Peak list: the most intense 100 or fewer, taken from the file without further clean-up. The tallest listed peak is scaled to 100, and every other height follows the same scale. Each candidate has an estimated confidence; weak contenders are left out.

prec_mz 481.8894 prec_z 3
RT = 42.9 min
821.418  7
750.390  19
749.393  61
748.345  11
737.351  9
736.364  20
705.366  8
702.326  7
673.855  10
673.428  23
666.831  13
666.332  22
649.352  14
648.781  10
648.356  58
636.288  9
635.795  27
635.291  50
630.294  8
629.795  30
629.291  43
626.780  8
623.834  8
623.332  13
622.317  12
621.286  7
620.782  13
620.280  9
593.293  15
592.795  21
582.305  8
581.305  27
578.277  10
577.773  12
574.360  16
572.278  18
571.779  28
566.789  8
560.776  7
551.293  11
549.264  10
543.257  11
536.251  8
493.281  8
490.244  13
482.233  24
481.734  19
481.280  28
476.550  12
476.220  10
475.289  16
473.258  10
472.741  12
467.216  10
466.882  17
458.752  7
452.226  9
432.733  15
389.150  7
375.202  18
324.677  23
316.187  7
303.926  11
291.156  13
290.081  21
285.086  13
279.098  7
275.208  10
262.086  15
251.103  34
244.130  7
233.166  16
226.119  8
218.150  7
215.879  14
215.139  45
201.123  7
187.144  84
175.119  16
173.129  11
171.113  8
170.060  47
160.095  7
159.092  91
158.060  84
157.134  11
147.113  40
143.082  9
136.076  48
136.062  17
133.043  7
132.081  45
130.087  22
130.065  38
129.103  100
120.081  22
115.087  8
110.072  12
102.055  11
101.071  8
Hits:
  WDYDKNEW[Dioxidation]KK: strong
Mods: dioxidation on W8 | Elemental formula: C66H90N16O21 | Explained intensity: 29% | Backbone bonds with an ion: 9 of 9 | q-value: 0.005 | Species: Mus musculus | Order not fixed by the main ion series: none
Peak assignments: {"102.055": "E immonium", "129.103": "y1-H2O", "130.087": "y1-NH3", "136.076": "Y immonium", "147.113": "y1", "159.092": "W immonium", "160.095": "W immonium isotope", "275.208": "y2", "432.733": "y6++", "476.220": "prec-NH3+++", "476.550": "prec-NH3+++ isotope", "490.244": "y7++", "493.281": "y3", "571.779": "y8++", "572.278": "y8++ isotope", "620.280": "y9-H2O++", "620.782": "y9-NH3++", "621.286": "y9-NH3++ isotope", "622.317": "y4", "629.291": "y9++", "629.795": "y9++ isotope", "630.294": "y9++ 2nd isotope", "736.364": "y5"}

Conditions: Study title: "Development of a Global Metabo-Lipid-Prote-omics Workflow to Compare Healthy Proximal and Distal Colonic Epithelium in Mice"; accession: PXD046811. The sample was sourced from Mus musculus. Sample details: genotype: wild type; health: healthy. The proteins were cleaved with trypsin. Acquisition details: instrument Q Exactive HF-X, fragmentation HCD.